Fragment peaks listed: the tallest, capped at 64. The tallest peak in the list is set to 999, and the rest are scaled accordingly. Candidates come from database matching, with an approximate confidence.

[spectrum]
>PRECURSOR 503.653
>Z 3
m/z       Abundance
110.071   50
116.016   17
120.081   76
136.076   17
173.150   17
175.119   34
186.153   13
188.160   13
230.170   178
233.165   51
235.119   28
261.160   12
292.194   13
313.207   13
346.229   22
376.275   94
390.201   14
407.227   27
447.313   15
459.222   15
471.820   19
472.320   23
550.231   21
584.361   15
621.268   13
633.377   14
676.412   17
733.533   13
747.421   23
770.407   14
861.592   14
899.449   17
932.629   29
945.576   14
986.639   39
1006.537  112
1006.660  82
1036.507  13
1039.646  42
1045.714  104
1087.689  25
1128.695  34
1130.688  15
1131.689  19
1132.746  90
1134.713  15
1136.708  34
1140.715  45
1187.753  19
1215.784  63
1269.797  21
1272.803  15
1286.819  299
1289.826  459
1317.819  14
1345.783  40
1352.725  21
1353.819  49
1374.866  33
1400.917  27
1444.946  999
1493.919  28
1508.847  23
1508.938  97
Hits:
#1 (+229.16)-M(+15.99)SLAQK(+229.16)K(+229.16) (prob. 90%)
Chemical formula: C58[13C]12H124N13[15N]3O17S; Protein: Large ribosomal subunit protein uL18 (RPL5, P46777); Position in protein: 271-277; Taxon: Homo sapiens; Measured neutral mass: 1507.937 Da; Residues the ladder does not order: none
Assigned peaks: 376.275 (y1); 733.533 (y2); 861.592 (y3); 932.629 (y4); 1045.714 (y5); 1132.746 (y6); 584.361 (b4-CH4SO); 1508.938 (precursor); 230.170 (whole tag)

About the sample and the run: Derived from Homo sapiens. Digestion was done with trypsin. The mass spectrometer used for acquisition was Q Exactive HF-X. Peaks come from MaxQuant's processed lists, in which most multiply charged fragments are given as 1+.